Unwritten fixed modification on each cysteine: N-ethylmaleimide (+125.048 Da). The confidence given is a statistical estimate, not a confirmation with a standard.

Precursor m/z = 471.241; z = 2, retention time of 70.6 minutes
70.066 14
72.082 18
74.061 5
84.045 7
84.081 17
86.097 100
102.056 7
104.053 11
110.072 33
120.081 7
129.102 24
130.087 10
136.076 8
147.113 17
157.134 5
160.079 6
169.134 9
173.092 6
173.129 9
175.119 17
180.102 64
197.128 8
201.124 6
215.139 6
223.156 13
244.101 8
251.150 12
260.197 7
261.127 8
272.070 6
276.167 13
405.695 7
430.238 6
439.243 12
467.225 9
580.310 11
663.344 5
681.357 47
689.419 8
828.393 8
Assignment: LM(ox)TLYER (prob. 0.99)
Mods: oxidation on M2; Elemental formula: C41H68N10O13S; Monoisotopic mass: 940.4688 Da; Cleavages seen: 5 of 6; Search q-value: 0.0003; Organism: Drosophila melanogaster; Measured neutral mass: 940.467 Da
Matched peaks: 175.119: y1, 467.225: y3, 580.310: y4, 681.357: y5, 828.393: y6, 261.127: b2, 663.344: y5-H2O, 405.695: y6-H2O^2+, 197.128: b2-CH4SO, 439.243: precursor-CH4SO^2+, 74.061: immonium T, 84.045: immonium E-H2O, 86.097: immonium L/I, 102.056: immonium E, 104.053: immonium M, 136.076: immonium Y

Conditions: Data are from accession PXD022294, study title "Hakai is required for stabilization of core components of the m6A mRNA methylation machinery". Material from Drosophila melanogaster was analysed. Sample conditions: strain: S2R+; material: cells; genotype: control knockdown (lacZ dsRNA). The peptides come from proteins digested with trypsin. Acquisition details: instrument Q Exactive Plus, fragmentation HCD.